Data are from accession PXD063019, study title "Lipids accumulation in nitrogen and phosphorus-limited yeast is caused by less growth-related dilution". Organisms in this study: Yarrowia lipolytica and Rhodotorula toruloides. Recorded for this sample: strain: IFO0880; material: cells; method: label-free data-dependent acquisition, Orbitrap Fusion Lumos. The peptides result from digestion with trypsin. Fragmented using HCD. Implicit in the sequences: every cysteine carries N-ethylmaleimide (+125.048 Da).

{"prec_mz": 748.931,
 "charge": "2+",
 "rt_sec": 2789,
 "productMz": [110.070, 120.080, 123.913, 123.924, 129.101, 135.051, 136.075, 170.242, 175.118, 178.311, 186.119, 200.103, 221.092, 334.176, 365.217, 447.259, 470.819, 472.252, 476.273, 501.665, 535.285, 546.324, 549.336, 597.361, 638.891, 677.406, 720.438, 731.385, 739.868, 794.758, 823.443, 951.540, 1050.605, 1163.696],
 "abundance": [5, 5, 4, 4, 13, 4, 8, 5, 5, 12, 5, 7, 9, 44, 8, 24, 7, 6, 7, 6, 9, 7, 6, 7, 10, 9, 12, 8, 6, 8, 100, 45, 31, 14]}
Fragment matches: 110.070 immonium H | 136.075 immonium Y | 175.118 y1 | 221.092 b2 | 334.176 b3 | 447.259 b4 | 476.273 y8 2+ | 546.324 b5 | 638.891 y11 2+ | 823.443 y7 | 951.540 y8 | 1050.605 y9 | 1163.696 y10
Peptide call: GYIIVKPEVVHSR
Confidence: 99%
Chemical formula: C69H113N19O18
Theoretical neutral mass: 1495.8511 Da
Explained intensity: 67%
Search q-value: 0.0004
Measured neutral mass: 1495.847 Da
Termini: one end was not made by the enzyme